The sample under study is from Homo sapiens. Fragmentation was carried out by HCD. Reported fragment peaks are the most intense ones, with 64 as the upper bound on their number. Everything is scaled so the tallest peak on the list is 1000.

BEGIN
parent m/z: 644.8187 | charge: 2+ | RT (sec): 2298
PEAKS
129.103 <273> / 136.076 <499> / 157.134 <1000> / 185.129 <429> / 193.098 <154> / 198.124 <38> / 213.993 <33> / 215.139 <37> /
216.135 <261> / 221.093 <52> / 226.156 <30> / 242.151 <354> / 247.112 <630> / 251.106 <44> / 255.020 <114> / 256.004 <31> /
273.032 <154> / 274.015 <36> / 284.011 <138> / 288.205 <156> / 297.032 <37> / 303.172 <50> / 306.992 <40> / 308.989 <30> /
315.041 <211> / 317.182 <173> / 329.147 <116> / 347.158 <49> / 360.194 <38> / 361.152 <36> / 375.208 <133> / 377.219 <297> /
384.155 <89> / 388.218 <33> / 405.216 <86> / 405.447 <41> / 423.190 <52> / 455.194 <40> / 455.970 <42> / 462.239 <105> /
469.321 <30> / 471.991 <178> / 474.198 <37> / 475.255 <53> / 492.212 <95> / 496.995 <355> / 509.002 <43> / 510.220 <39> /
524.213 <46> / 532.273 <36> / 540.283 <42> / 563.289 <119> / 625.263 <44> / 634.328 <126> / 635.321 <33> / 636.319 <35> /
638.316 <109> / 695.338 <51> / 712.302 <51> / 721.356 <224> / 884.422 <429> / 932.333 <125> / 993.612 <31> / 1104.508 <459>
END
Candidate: AIGYYSATSKPM
Reliability: secure, 99%
Next best: none close
Formula: C58H89N13O18S; Mass error: +4.6 ppm; Matched intensity: 66%; Cleavages seen: 9 of 11; Source protein: Constitutive coactivator of PPAR-gamma-like protein 1 (FAM120A, Q9NZB2); Position in protein: 324-335; Organism: Homo sapiens; Precursor neutral mass: 1287.623 Da; Order not shown by the fragments: A1-I2, P11-M12
Fragment annotation:
157.134: a2+
247.112: y2+
136.076: immonium Y
1104.508: y10+
185.129: b2+
884.422: y8+
242.151: b3+
377.219: a4+
216.135: internal SK
721.356: y7+
317.182: internal TSK
193.098: internal GY-CO
375.208: y3+
634.328: y6+
563.289: y5+
462.239: y4+
384.155: internal GYY
405.216: b4+
423.190: internal YSAT
221.093: internal GY
347.158: internal SATS
251.106: internal YS
198.124: internal SK-H2O
388.218: internal ATSK
226.156: internal KP